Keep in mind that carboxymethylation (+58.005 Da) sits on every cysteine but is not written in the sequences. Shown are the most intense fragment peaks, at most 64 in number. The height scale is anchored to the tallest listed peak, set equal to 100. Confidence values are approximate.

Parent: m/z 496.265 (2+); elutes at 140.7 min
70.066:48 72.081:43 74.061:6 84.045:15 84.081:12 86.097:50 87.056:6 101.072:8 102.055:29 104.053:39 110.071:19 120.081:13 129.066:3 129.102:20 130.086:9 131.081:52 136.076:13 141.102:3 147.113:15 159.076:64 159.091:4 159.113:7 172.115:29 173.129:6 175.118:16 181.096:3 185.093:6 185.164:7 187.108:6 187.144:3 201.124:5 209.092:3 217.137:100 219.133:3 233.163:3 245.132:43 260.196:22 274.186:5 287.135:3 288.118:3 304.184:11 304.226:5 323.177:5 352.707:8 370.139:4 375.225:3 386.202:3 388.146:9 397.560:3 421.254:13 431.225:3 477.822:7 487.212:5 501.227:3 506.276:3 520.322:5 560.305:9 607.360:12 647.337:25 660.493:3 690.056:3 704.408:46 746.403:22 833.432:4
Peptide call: SAEPSVFVR (99%)
Molecular formula: C44H70N12O14; Matched intensity: 40%; Order not fixed by the main ion series: S1-A2
Matched peaks: imm P = 70.066, imm V = 72.081, imm E-H2O = 84.045, imm E = 102.055, imm F = 120.081, a2 = 131.081, b2 = 159.076, y1 = 175.118, y2 = 274.186, b3 = 288.118, y5(2+) = 304.184, y6(2+) = 352.707, y3 = 421.254, internal PSVF = 431.225, y4 = 520.322, y5 = 607.360, y6 = 704.408

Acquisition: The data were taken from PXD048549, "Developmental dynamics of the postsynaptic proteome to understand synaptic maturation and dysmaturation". The study covers Callithrix jacchus and Mus musculus. The proteins were cleaved with trypsin. For these measurements the instrument was Q Exactive HF-X and fragmentation was done by HCD.